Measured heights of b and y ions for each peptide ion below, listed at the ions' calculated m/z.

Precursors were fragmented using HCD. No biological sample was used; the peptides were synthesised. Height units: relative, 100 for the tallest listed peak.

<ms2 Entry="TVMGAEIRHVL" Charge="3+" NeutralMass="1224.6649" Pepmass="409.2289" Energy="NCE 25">
<peak_list>
  <ion mz="132.102" intensity="39" ion="y1"/>
  <ion mz="201.123" intensity="15" ion="b2"/>
  <ion mz="231.170" intensity="4" ion="y2"/>
  <ion mz="419.251" intensity="4" ion="y7++"/>
  <ion mz="447.761" intensity="12" ion="y8++"/>
  <ion mz="513.282" intensity="100" ion="y9++"/>
  <ion mz="562.816" intensity="6" ion="y10++"/>
  <ion mz="637.414" intensity="4" ion="y5"/>
  <ion mz="766.457" intensity="7" ion="y6"/>
  <ion mz="894.516" intensity="13" ion="y8"/>
</peak_list>
</ms2>

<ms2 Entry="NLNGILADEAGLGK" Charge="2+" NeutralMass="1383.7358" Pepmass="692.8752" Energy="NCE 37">
<peak_list>
  <ion mz="147.113" intensity="59" ion="y1"/>
  <ion mz="204.134" intensity="58" ion="y2"/>
  <ion mz="228.134" intensity="88" ion="b2"/>
  <ion mz="317.218" intensity="35" ion="y3"/>
  <ion mz="374.240" intensity="83" ion="y4"/>
  <ion mz="399.199" intensity="46" ion="b4"/>
  <ion mz="445.277" intensity="71" ion="y5"/>
  <ion mz="574.320" intensity="45" ion="y6"/>
  <ion mz="689.346" intensity="46" ion="y7"/>
  <ion mz="760.384" intensity="75" ion="y8"/>
  <ion mz="873.468" intensity="100" ion="y9"/>
  <ion mz="1043.573" intensity="29" ion="y11"/>
  <ion mz="1157.616" intensity="34" ion="y12"/>
</peak_list>
</ms2>

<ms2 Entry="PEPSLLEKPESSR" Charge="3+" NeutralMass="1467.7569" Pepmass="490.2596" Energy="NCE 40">
<peak_list>
  <ion mz="175.119" intensity="85" ion="y1"/>
  <ion mz="227.103" intensity="35" ion="b2"/>
  <ion mz="262.151" intensity="12" ion="y2"/>
  <ion mz="288.143" intensity="11" ion="y5++"/>
  <ion mz="349.183" intensity="15" ion="y3"/>
  <ion mz="352.190" intensity="11" ion="y6++"/>
  <ion mz="473.254" intensity="10" ion="y8++"/>
  <ion mz="478.226" intensity="14" ion="y4"/>
  <ion mz="529.796" intensity="14" ion="y9++"/>
  <ion mz="573.312" intensity="15" ion="y10++"/>
  <ion mz="575.278" intensity="100" ion="y5"/>
  <ion mz="621.838" intensity="14" ion="y11++"/>
  <ion mz="703.373" intensity="29" ion="y6"/>
  <ion mz="832.416" intensity="37" ion="y7"/>
  <ion mz="945.500" intensity="22" ion="y8"/>
  <ion mz="1145.616" intensity="9" ion="y10"/>
</peak_list>
</ms2>